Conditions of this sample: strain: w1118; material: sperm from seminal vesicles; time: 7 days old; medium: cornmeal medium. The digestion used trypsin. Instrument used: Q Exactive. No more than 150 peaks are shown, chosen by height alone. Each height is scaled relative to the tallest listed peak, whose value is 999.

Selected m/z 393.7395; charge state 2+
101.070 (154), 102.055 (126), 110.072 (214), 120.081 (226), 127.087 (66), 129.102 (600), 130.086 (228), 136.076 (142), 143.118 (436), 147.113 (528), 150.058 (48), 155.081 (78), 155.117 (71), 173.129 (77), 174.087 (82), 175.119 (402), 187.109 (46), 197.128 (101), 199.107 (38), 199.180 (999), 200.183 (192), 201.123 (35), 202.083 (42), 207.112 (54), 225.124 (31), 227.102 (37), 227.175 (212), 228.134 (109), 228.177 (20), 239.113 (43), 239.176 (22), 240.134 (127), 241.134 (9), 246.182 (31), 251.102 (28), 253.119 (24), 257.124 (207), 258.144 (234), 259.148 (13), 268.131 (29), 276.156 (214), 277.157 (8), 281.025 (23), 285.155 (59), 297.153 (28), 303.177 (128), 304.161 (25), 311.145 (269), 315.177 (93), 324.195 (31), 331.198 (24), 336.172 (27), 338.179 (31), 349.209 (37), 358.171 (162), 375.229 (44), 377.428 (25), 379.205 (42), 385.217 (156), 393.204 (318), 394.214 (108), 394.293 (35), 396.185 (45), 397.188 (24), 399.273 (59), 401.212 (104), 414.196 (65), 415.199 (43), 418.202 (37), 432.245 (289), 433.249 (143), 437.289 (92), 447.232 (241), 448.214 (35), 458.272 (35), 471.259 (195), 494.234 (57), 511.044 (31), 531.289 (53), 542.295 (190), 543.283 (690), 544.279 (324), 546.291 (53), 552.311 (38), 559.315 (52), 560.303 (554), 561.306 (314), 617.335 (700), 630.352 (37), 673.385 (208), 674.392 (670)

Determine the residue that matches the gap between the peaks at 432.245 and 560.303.
The observed gap, 128.058, agrees with the residue mass of glutamine (Q), 128.059.

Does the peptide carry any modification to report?
No modification to report.

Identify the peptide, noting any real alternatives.
LLQGVEK, probability 99%

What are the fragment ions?
101.070,immonium Q
102.055,immonium E
129.102,y1-H2O
130.086,y1-NH3
147.113,y1
199.180,a2
200.183,a2 isotope
227.175,b2
228.177,b2 isotope
258.144,y2-H2O
259.148,y2-H2O isotope
276.156,y2
277.157,y2 isotope
285.155,QGV internal
414.196,QGVE internal
432.245,y4
433.249,y4 isotope
542.295,y5-H2O
560.303,y5
561.306,y5 isotope
673.385,y6

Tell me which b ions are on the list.
b2.

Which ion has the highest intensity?
For m/z 199.180, the assignment is a2: the first 2 residues (LL), charge 1+, minus CO.

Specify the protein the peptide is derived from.
Myosin heavy chain (A0A9E7YYV6), residues 730 to 736 (shared; other genes: 1).